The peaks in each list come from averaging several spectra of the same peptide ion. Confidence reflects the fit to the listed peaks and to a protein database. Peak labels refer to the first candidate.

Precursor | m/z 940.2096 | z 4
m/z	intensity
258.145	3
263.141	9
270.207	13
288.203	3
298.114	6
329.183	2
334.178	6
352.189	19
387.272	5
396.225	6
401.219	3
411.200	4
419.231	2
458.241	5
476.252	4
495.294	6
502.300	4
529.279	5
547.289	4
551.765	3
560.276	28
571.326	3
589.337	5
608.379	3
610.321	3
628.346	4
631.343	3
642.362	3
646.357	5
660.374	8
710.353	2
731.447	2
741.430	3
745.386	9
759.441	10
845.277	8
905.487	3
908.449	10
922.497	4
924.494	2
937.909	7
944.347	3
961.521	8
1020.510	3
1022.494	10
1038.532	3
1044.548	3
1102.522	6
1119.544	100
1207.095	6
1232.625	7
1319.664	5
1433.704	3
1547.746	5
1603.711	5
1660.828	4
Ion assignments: y(9)+ (1119.544), y(9)++ (560.276), y(7)+ (908.449), b(8)+ (759.441), y(8)+ (1022.494), y(6)+ (745.386), internal VY (263.141), b(7)+ (660.374), y(10)+ (1232.625), internal AVY (334.178), internal PVQA (396.225), internal PVQAV (495.294), y(9)-NH3+ (1102.522), b(6)+ (589.337), y(13)+ (1547.746), b(5)-H2O+ (458.241), y(11)+ (1319.664), y(3)+ (387.272), b(15)+ (1603.711), b(9)+ (922.497), b(5)+ (476.252), y(14)+ (1660.828), y(4)+ (502.300), y(12)+ (1433.704), b(7)-H2O+ (642.362), y(5)+ (631.343), b(8)-H2O+ (741.430), y(9)-NH3++ (551.765), y(2)+ (288.203), internal GIS (258.145), b(6)-H2O+ (571.326), internal PVQAVI (608.379), internal SFLA (419.231), b(4)+ (329.183), a(8)+ (731.447)
Suggested sequence: AGISFLAVYDGSC(cam)FDPVQAVINNSLPNYNEDVLR - 99%
Modified residues: carbamidomethylation on C13
Chemical formula: C167H253N43O54S
Share of listed intensity explained: 72%
Bonds covered: 20 of 33
Protein match: Asparagine--tRNA ligase (asnS, P0A8M0)
Position in protein: 34-67

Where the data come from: The material is from Escherichia coli. These are HCD spectra.